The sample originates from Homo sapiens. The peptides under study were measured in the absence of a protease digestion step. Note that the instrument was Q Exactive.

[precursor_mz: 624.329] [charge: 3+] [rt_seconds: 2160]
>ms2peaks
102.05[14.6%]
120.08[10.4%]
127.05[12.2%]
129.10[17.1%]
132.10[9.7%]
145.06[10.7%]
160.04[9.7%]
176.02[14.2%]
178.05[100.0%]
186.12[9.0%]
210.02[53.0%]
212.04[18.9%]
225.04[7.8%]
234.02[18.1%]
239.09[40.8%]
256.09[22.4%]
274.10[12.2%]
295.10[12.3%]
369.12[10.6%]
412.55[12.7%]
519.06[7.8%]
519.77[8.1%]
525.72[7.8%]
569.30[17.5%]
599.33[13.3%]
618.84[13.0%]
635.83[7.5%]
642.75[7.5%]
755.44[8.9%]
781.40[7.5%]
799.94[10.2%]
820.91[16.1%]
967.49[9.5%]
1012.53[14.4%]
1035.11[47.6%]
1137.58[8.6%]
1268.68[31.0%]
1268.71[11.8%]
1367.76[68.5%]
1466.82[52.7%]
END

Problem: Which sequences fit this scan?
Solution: GSEMVVAGKLQDRGPDVL (high)

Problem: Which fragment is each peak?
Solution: 132.10 y1, 1012.53 y9, 599.33 y11^2, 1268.68 y12, 1367.76 y13, 1466.82 y14, 145.06 b2, 274.10 b3, 820.91 b16^2, 127.05 b2-H2O, 256.09 b3-H2O, 102.05 Imm-E